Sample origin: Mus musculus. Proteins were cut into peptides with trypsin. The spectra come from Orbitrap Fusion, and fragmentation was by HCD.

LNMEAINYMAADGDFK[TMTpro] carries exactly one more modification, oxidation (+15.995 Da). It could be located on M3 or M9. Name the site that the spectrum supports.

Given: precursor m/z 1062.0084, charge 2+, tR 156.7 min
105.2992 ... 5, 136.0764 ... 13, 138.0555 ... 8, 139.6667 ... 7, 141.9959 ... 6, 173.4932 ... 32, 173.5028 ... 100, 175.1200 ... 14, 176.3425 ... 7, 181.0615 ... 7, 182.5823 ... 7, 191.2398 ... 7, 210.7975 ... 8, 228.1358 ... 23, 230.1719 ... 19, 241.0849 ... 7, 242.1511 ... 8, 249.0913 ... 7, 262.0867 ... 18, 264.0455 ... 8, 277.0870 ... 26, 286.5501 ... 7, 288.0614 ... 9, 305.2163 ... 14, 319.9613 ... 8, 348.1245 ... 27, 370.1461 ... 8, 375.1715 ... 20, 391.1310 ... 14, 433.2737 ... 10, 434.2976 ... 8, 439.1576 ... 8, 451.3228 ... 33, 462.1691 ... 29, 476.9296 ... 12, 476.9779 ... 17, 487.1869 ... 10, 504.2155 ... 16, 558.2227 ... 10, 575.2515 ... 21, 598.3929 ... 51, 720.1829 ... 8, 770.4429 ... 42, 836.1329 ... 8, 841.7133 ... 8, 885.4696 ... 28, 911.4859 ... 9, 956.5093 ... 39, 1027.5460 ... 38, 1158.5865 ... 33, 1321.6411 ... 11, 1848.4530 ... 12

b(3) at 375.1715, b(5) at 575.2515 and y(8) at 1158.5865 can be matched with the modification on M3, but not with it on M9. The peptide is LNM[Oxidation]EAINYMAADGDFK[TMTpro], with the modification on M3.

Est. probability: 99%
Fragment ions: y(2) at 598.3929 | y(4) at 770.4429 | y(6) at 956.5093 | y(7) at 1027.5460 | y(8) at 1158.5865 | y(1) at 451.3228 | internal NM[Oxidation]EA at 462.1691 | y(5) at 885.4696 | internal M[Oxidation]EA at 348.1245 | internal M[Oxidation]E at 277.0870 | b(2) at 228.1358 | b(5) at 575.2515 | b(3) at 375.1715 | internal NM[Oxidation] at 262.0867 | b(4) at 504.2155 | cleaved tag at 305.2163 | internal NM[Oxidation]E at 391.1310 | imm. Y at 136.0764 | y(9) at 1321.6411 | b(5)-NH3 at 558.2227 | b(4)-NH3 at 487.1869 | y(1)-NH3 at 434.2976 | internal M[Oxidation]E-CO at 249.0913